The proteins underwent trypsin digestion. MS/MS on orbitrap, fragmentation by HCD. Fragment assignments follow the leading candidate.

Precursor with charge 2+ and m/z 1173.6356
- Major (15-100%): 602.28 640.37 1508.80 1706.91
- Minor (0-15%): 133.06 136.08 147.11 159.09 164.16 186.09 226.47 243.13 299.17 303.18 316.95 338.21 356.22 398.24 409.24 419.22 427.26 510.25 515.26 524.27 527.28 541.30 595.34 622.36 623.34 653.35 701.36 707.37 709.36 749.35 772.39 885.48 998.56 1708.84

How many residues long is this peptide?
Residue count: 22.

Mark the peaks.
| m/z | ion |
|---|---|
| 303.18 | y2 +QR |
| 515.26 | y4 +PD |
| 602.28 | y5 +S |
| 701.36 | y6 +V |
| 772.39 | y7 +A |
| 885.48 | y8 +L |
| 998.56 | y9 +L |
| 1508.80 | y14 |
| 1706.91 | y16 +PT |
| 243.13 | b2 +EI |
| 356.22 | b3 +L |
| 427.26 | b4 +A |
| 541.30 | b5 +N |
| 640.37 | b6 +V |
| 338.21 | b3-H2O |
| 409.24 | b4-H2O |
| 524.27 | b5-NH3 |
| 622.36 | b6-H2O |
| 623.34 | b6-NH3 |
| 186.09 | int. AN |
| 299.17 | int. LAN |
| 398.24 | int. LANV |

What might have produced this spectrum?
EILANVPTPENAVLLAVSPDQR 99%

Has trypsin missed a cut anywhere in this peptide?
The peptide contains none.

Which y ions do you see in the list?
y2, y4, y5, y6, y7, y8, y9, y14 and y16.